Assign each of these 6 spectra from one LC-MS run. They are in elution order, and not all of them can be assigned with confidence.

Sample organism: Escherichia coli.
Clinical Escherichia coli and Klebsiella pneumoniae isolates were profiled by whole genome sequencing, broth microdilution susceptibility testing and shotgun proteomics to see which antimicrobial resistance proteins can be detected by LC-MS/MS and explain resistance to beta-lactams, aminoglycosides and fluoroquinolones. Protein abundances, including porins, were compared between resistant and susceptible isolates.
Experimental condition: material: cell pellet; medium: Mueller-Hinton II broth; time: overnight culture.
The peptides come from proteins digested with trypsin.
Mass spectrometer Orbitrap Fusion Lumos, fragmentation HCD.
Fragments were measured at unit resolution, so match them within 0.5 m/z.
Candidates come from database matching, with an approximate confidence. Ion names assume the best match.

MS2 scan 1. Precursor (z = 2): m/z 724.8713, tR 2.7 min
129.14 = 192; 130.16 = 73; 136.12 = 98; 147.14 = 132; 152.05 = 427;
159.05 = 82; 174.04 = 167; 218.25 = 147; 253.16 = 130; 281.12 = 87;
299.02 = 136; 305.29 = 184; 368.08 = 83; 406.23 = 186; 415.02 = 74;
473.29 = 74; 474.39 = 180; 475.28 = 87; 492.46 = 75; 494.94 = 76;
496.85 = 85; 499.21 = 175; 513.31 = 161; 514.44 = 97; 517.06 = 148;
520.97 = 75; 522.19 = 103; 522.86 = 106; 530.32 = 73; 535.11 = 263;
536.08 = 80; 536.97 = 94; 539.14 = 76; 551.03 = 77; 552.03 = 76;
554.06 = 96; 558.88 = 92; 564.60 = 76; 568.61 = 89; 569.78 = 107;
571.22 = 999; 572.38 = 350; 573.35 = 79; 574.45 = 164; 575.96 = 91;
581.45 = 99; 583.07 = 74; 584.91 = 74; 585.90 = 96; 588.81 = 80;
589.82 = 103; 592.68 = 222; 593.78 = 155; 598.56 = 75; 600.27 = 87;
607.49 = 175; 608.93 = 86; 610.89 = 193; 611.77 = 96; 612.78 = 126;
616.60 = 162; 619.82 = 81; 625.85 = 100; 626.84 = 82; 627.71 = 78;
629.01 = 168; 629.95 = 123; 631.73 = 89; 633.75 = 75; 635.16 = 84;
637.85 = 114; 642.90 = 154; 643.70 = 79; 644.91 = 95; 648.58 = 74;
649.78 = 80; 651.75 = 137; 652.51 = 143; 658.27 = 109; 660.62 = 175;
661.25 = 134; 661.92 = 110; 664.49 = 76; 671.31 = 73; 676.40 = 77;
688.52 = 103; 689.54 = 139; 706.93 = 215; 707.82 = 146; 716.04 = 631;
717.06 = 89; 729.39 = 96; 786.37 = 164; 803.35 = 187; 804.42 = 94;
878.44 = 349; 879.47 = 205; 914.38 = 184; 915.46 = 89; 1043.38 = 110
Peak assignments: 147.14: y1, 218.25: y2, 305.29: y3, 406.23: y4, 535.11: y5, 878.44: y9, 571.22: b5, 658.27: b6, 729.39: b7, 786.37: b8, 914.38: b9, 129.14: y1-H2O, 253.16: b2-NH3, 716.04: precursor-H2O(2+), 536.08: y5 isotope, 572.38: b5 isotope, 879.47: y9 isotope, 915.46: b9 isotope
Plausible peptides:
1. LREGN[Deamidated]SAGKETSAK, 98%
Explained intensity: 33%

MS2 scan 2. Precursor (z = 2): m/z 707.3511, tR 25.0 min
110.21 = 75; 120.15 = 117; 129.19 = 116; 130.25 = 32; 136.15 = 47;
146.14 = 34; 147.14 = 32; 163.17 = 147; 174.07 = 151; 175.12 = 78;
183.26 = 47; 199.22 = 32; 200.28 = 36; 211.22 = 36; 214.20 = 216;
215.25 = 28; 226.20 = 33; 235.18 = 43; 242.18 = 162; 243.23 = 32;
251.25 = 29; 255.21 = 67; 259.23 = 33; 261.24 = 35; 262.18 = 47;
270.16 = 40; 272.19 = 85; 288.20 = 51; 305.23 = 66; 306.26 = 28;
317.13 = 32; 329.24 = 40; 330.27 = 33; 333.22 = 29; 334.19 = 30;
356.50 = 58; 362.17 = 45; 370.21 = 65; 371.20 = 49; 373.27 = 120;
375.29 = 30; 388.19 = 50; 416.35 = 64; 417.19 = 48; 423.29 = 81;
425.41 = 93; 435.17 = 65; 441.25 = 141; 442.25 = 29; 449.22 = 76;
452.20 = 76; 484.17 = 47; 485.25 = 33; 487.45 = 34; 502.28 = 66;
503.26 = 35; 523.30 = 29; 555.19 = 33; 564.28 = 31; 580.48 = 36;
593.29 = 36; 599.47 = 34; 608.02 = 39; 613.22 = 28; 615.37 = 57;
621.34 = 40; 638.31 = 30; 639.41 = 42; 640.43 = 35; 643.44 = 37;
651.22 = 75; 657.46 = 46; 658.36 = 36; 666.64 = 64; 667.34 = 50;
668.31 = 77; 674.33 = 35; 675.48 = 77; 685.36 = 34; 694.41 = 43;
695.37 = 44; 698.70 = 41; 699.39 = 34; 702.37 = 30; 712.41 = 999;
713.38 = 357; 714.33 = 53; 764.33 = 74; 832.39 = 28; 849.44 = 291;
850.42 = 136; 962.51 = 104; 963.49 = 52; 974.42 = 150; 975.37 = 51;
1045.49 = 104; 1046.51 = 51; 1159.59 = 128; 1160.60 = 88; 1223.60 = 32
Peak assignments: 175.12: y1, 272.19: y2, 373.27: y3, 502.28: y4, 615.37: y5, 712.41: y6, 849.44: y7, 425.41: y7(2+), 962.51: y8, 1223.60: y10, 305.23: b2, 452.20: b3, 702.37: b5, 694.41: y6-H2O, 695.37: y6-NH3, 832.39: y7-NH3, 288.20: b2-NH3, 435.17: b3-NH3, 685.36: b5-NH3, 163.17: a1, 674.33: a5, 110.21: immonium H, 713.38: y6 isotope, 850.42: y7 isotope, 963.49: y8 isotope
Plausible peptides:
1. W[Trp->Kynurenin]NM[Oxidation]LHPLETPR, 90%
Explained intensity: 43%

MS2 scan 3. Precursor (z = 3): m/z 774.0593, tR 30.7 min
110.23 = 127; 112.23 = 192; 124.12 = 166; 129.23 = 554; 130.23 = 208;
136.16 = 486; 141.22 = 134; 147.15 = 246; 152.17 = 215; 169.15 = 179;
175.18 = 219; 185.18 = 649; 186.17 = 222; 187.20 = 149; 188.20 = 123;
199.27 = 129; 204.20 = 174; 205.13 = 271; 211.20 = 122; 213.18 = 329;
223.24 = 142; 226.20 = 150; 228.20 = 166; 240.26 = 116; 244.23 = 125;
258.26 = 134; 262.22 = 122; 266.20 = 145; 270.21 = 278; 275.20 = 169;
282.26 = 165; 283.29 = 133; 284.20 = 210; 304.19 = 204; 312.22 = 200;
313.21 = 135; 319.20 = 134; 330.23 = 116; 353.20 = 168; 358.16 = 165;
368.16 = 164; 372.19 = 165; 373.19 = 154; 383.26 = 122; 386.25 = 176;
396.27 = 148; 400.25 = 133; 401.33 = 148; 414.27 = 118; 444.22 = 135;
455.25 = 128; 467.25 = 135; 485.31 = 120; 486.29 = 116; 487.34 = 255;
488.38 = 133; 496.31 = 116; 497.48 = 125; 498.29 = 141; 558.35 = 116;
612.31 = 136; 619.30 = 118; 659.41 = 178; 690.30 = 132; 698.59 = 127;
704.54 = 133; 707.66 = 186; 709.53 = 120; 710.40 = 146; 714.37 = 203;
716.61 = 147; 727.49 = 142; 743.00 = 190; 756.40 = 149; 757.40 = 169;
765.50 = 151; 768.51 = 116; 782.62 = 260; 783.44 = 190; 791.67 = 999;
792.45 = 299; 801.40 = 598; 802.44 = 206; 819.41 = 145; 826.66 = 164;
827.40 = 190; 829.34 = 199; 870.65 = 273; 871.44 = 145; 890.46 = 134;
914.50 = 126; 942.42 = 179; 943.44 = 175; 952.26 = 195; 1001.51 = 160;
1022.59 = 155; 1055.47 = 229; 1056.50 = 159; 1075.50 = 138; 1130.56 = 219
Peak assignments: 147.15: y1, 284.20: y2, 444.22: y3, 558.35: y4, 714.37: y5, 829.34: y6, 942.42: y7, 1055.47: y8, 707.66: y12(2+), 743.00: y13(2+), 791.67: y14(2+), 870.65: y16(2+), 952.26: y17(2+), 213.18: b2, 270.21: b3, 129.23: y1-H2O, 266.20: y2-H2O, 185.18: a2, 710.40: a7, 110.23: immonium H, 136.16: immonium Y, 1056.50: y8 isotope
Plausible peptides:
1. IVGM[Oxidation]YSAPAGSTILIDRNC[Carbamidomethyl]HK via the M+1 peak, 99%
Explained intensity: 33%

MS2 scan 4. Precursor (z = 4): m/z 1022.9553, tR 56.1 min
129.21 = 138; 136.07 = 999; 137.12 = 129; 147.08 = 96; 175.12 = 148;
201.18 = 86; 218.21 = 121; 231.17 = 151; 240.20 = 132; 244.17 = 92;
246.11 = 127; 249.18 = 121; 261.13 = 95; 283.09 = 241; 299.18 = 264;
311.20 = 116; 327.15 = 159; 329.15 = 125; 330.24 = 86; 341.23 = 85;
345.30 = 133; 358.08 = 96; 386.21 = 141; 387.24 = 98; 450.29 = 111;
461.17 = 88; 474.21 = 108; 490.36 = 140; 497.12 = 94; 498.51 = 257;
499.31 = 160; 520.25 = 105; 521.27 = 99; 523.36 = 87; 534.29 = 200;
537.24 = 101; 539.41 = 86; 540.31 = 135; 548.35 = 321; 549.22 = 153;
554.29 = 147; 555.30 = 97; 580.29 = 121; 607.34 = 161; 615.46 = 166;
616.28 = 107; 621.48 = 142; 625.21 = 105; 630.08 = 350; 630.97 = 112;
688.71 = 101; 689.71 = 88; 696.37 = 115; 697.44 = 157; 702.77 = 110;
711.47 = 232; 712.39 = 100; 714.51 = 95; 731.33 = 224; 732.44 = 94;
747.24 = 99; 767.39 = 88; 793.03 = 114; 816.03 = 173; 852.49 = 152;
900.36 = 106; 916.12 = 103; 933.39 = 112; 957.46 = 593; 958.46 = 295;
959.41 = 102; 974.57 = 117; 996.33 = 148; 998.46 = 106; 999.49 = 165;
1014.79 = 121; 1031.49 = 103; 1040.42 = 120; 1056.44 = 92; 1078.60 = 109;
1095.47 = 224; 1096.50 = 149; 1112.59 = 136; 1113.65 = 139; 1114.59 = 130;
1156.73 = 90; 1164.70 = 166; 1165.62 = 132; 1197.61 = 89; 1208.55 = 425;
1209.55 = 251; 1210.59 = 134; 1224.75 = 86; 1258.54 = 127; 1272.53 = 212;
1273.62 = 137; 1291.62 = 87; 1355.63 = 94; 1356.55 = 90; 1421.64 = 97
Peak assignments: 175.12: y1, 345.30: y3, 474.21: y4, 731.33: y7, 957.46: y9, 311.20: b2, 497.12: b4, 625.21: b5, 996.33: b8, 548.35: b9(2+), 1258.54: b10, 630.08: b10(2+), 1421.64: b11, 711.47: b11(2+), 793.03: b12(2+), 607.34: b5-H2O, 283.09: a2, 1095.47: b9 or y19(2+), 136.07: immonium Y, 732.44: y7 isotope, 958.46: y9 isotope
Plausible peptides:
1. M[Oxidation]YGEKQENVYYYITTLNENYHM[Dioxidation]PAMPEGAEEGIR, 20%
2. M[Oxidation]YGEKQENVYYYITTLNENYHMPAM[Dioxidation]PEGAEEGIR, 15%

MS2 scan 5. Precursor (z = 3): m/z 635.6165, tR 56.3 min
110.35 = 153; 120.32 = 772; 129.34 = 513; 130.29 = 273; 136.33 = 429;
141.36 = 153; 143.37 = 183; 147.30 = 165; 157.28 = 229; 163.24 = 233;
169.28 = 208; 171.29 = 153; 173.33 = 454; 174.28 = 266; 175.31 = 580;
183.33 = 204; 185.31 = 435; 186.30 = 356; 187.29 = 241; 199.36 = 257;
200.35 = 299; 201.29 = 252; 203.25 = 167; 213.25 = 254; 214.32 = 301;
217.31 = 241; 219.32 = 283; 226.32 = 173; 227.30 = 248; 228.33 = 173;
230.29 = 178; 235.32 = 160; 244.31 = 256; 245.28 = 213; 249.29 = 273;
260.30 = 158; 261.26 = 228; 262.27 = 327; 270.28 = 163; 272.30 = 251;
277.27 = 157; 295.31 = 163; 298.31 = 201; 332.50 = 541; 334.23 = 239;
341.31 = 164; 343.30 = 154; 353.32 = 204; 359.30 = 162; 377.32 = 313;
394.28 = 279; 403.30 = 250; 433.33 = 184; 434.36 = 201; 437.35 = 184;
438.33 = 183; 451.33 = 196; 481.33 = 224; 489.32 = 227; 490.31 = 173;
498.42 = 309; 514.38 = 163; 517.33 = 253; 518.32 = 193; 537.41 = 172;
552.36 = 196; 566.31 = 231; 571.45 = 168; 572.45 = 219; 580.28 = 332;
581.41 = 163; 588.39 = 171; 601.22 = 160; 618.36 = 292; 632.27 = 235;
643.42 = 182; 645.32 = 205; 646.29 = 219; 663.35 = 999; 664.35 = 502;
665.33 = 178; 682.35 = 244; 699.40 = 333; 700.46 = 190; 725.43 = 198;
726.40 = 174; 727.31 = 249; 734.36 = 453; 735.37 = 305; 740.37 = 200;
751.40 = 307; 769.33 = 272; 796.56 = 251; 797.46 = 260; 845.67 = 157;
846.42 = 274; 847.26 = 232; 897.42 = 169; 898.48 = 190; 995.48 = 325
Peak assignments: 147.30: y1, 261.26: y2, 451.33: y3, 566.31: y4, 663.35: y5, 734.36: y6, 394.28: b3, 580.28: b5, 727.31: b6, 120.32: immonium F, 581.41: b5 isotope, 664.35: y5 isotope
Plausible peptides:
1. VFM[Oxidation]ADFEDSLAPDW[Trp->Kynurenin]NK, 90%
Explained intensity: 18%

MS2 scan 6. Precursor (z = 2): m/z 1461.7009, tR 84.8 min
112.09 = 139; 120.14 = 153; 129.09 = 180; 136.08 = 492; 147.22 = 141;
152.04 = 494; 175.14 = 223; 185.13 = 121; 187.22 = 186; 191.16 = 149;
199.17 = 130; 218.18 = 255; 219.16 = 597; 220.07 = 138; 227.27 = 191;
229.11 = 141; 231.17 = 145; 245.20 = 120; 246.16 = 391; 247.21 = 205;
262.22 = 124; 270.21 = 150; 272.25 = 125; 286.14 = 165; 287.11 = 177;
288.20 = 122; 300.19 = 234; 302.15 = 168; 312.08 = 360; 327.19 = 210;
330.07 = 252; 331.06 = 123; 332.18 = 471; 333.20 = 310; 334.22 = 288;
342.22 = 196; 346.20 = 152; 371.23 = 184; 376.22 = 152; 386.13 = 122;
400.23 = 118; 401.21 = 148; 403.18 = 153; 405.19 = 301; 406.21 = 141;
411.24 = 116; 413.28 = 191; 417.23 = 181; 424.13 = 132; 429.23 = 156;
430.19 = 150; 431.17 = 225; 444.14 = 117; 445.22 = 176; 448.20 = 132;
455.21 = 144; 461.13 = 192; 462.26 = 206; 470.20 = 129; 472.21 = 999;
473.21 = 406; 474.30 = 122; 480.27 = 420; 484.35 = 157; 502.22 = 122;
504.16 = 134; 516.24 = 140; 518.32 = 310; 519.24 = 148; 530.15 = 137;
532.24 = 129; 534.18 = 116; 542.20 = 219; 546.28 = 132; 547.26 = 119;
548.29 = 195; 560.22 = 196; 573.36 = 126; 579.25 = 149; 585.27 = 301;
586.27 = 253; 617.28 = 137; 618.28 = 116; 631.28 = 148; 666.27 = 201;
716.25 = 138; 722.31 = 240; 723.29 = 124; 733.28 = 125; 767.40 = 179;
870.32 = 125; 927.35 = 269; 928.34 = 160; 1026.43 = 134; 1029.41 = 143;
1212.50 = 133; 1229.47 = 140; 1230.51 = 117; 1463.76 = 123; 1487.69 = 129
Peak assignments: 175.14: y1, 246.16: y2, 472.21: y4, 585.27: y5, 722.31: y6, 1029.41: y8, 1229.47: y10, 219.16: b2, 332.18: b3, 445.22: b4, 560.22: b5, 631.28: b6, 229.11: y2-NH3, 455.21: y4-NH3, 1212.50: y10-NH3, 542.20: b5-H2O, 191.16: a2, 417.23: a4, 532.24: a5, 136.08: immonium Y, 473.21: y4 isotope, 723.29: y6 isotope, 1230.51: y10 isotope
Plausible peptides:
1. FAIIDAVN[Deamidated]GEEYLSGLAEC[Carbamidomethyl]FHLPEAR, 85%
Explained intensity: 32%